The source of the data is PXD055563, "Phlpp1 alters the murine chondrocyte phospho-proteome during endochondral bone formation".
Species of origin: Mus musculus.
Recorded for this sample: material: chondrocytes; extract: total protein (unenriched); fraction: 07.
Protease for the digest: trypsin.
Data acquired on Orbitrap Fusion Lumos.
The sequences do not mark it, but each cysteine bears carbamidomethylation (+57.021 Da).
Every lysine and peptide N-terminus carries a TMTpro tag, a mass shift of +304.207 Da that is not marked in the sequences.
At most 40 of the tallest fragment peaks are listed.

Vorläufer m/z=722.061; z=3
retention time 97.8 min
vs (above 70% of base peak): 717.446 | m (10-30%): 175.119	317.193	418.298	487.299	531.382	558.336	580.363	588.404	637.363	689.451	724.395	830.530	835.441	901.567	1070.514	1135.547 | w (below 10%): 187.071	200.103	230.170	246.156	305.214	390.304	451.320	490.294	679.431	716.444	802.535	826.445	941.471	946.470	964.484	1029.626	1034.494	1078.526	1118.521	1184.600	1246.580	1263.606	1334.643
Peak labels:
- 175.119: y1 +R
- 246.156: y2 +A
- 317.193: y3 +A
- 487.299: y5 +GI
- 558.336: y6 +A
- 835.441: y8 +NY
- 964.484: y9 +E
- 1078.526: y10 +N
- 1135.547: y11 +G
- 1263.606: y12 +Q
- 1334.643: y13 +A
- 418.298: b1 +L
- 531.382: b2 +L
- 588.404: b3 +G
- 717.446: b4 +E
- 830.530: b5 +I
- 901.567: b6 +A
- 1029.626: b7 +Q
- 946.470: y9-H2O
- 1118.521: y11-NH3
- 1246.580: y12-NH3
- 390.304: a1
- 689.451: a4
- 802.535: a5
- 187.071: internal-GE
- 200.103: internal-AQ
- 305.214: cleaved tag
Candidates:
1. LLGEIAQGNENYAGIAAR (0.99)
Mods: only the fixed ones
Molecular formula: C88[13C]7H155N25[15N]2O30
Calculated monoisotopic mass: 2163.1609 Da
Intensity explained: 79%
Bonds covered: 15 of 17
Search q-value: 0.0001
Protein match: Talin-1 (Tln1, P26039)
Residues: 1105-1122
Protein's organism: Mus musculus
Neutral mass: 2163.161 Da
Residues whose order the peaks leave open: N11-Y12, G14-I15